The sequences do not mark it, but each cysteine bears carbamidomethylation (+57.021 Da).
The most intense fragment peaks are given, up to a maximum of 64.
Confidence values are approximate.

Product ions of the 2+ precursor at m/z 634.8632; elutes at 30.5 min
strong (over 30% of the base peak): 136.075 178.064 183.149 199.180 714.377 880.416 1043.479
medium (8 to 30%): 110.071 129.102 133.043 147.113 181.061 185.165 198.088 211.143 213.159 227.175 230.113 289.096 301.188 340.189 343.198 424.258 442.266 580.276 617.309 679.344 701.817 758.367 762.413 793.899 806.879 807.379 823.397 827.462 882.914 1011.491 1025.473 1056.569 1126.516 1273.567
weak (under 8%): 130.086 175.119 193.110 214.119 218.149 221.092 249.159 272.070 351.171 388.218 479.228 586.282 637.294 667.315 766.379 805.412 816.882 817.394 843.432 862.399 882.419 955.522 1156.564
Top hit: VITQIPGATSPGK, 99%
Mods: none; Elemental formula: C56H97N15O18; Precursor mass error: -1.4 ppm; Bond coverage: 7 of 12; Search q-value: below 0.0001; Residues the ladder does not order: V1-I2, P6-T9, P11-G12
What each peak is: y8 714.377, a2 185.165, int GAT 230.113, b2 213.159, y11 1056.569, y1-H2O 129.102, y9 827.462, y1 147.113, y3 301.188, b4 442.266, int ITQ 343.198, b4-H2O 424.258, y1-NH3 130.086, y4 388.218, y10 955.522

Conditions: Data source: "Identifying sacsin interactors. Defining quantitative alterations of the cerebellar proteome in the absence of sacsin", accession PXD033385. Organisms in this study: Homo sapiens and Mus musculus. Experimental condition: strain: C57BL/6; material: cerebellum; genotype: wild type; extract: whole tissue lysate (8 M urea); method: Orbitrap Exploris 480. The proteins were cleaved with trypsin. Dissociation method: HCD.